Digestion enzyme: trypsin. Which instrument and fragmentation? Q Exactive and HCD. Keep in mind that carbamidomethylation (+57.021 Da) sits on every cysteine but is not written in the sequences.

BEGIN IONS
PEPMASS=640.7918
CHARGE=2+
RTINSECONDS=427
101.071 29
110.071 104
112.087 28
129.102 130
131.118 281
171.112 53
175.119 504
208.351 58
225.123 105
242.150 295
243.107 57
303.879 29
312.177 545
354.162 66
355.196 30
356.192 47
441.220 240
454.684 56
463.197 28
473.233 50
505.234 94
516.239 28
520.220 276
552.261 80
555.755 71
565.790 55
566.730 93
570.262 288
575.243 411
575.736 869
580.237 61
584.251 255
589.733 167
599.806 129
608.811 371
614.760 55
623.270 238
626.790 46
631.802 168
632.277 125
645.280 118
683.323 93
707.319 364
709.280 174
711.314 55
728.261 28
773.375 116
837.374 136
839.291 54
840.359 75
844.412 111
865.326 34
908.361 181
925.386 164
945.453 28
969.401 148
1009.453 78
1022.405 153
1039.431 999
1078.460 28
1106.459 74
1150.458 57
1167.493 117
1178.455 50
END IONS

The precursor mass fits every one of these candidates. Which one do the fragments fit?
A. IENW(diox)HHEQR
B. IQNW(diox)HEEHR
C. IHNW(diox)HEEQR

IQNW(diox)HEEHR, choice B. In terms of matched b and y ions, the counts are 5 for A, 18 for B and 4 for C.

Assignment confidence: probable, 90%
Fragment ions: 101.071 is Q immonium, 110.071 is H immonium, 112.087 is R-17 immonium, 175.119 is y(1), 225.123 is b(2)-17, 242.150 is b(2), 243.107 is internal QN, 312.177 is y(2), 354.162 is y(5)^2, 356.192 is b(3), 441.220 is y(3), 454.684 is y(6)-17^2, 463.197 is y(6)^2, 520.220 is y(7)^2, 570.262 is y(4), 575.243 is y(8)-18^2, 575.736 is y(8)-17^2, 584.251 is y(8)^2, 632.277 is precursor-17^2, 683.323 is a(5), 707.319 is y(5), 711.314 is b(5), 840.359 is b(6), 908.361 is y(6)-17, 925.386 is y(6), 969.401 is b(7), 1022.405 is y(7)-17, 1039.431 is y(7), 1078.460 is a(8), 1106.459 is b(8), 1150.458 is y(8)-17, 1167.493 is y(8)